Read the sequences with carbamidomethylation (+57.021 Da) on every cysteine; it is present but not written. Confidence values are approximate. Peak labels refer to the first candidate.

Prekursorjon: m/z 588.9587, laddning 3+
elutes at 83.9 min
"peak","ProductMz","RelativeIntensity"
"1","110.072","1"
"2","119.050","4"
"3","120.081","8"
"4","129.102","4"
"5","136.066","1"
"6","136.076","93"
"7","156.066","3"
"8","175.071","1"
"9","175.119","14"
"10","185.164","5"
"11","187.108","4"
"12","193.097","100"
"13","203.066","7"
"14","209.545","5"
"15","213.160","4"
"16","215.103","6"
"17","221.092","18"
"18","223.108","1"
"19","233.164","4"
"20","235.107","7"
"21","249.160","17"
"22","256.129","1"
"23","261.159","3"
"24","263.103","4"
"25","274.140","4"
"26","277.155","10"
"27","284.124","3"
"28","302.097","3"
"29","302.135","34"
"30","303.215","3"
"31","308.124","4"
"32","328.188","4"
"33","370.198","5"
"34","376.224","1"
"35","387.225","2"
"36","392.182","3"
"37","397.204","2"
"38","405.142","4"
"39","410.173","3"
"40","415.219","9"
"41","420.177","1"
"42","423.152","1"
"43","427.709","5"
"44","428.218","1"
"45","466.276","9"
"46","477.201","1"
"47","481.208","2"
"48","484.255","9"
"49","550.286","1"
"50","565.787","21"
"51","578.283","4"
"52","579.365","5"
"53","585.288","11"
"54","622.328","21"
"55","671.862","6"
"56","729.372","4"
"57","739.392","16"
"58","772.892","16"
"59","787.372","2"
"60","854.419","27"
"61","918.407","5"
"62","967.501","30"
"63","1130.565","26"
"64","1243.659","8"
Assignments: 136.076 -> Imm-Y, 175.071 -> internal SD-CO, 175.119 -> y1, 185.164 -> internal VL-CO, 187.108 -> internal DV-CO, 193.097 -> a2, 203.066 -> internal SD, 213.160 -> internal VL, 215.103 -> internal DV, 221.092 -> b2, 249.160 -> internal LY-CO, 277.155 -> internal LY, 284.124 -> internal SDV-H2O, 302.135 -> internal SDV, 303.215 -> y2, 308.124 -> b3, 328.188 -> internal DVL, 370.198 -> y5++, 376.224 -> internal VLY, 392.182 -> internal YLD, 405.142 -> b4-H2O, 415.219 -> internal SDVL, 423.152 -> b4, 427.709 -> y6++, 466.276 -> y3, 484.255 -> y7++, 565.787 -> y8++, 579.365 -> y4, 622.328 -> y9++, 671.862 -> y10++, 729.372 -> y11++, 739.392 -> y5, 772.892 -> y12++, 787.372 -> b13-NH3++, 854.419 -> y6, 967.501 -> y7, 1130.565 -> y8, 1243.659 -> y9
Interpretation: GYSDVLYLDCIYKR, probability 99%
PTMs: only the fixed ones | Elemental formula: C80H121N19O24S | Calculated monoisotopic mass: 1763.8553 Da | Precursor error: -0.6 ppm | Neutral mass: 1763.854 Da | Stretches of unproven order: G1-Y2

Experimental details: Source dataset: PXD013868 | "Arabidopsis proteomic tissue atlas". Organism(s): Arabidopsis thaliana. Conditions of this sample: strain: Columbia-0; genotype: wild type. The protease used was trypsin. Instrument = Q Exactive HF; fragmentation = HCD.